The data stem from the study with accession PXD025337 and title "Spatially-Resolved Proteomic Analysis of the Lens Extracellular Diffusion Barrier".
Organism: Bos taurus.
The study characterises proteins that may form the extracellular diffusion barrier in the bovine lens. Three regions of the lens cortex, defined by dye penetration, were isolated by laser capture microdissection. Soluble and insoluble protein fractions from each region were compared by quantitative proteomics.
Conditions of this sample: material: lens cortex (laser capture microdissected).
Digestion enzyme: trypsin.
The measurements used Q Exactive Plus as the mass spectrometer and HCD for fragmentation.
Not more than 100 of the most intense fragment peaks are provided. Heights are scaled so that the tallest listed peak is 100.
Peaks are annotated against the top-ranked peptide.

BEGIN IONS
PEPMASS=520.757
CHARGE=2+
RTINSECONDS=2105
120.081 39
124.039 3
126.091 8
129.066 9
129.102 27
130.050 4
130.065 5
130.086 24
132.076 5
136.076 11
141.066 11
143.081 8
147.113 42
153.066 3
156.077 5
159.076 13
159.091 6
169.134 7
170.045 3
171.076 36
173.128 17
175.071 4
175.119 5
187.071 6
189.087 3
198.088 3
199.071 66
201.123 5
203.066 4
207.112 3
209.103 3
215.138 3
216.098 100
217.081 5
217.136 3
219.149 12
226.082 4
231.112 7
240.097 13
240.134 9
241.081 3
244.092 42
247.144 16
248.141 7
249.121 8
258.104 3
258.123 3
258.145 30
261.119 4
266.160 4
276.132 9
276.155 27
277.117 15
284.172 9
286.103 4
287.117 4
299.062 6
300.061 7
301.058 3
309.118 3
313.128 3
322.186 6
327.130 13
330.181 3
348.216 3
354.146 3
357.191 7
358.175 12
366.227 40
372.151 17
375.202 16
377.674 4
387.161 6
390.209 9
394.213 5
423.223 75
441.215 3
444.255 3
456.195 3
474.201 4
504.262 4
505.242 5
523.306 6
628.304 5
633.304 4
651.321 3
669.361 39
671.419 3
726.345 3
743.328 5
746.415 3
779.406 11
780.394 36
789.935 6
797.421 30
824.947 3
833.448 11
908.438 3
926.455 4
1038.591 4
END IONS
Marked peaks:
| m/z | ion |
|---|---|
| 147.113 | y1 |
| 276.155 | y2 |
| 423.223 | y3 |
| 669.361 | y5 |
| 797.421 | y6 |
| 244.092 | b2 |
| 372.151 | b3 |
| 129.102 | y1-H2O |
| 130.086 | y1-NH3 |
| 258.145 | y2-H2O |
| 779.406 | y6-H2O |
| 780.394 | y6-NH3 |
| 390.209 | y6-H2O++ |
| 226.082 | b2-H2O |
| 216.098 | a2 |
| 219.149 | internal-VF-CO |
| 247.144 | internal-VF |
| 249.121 | internal-FE-CO |
| 277.117 | internal-FE |
| 375.202 | internal-QVF |
| 394.213 | internal-VFF |
| 120.081 | immonium F |
Sequences that fit:
1. ENQVFFEK, probability 50%
2. ENQVFEFK, probability 25%
Measured neutral mass: 1039.499 Da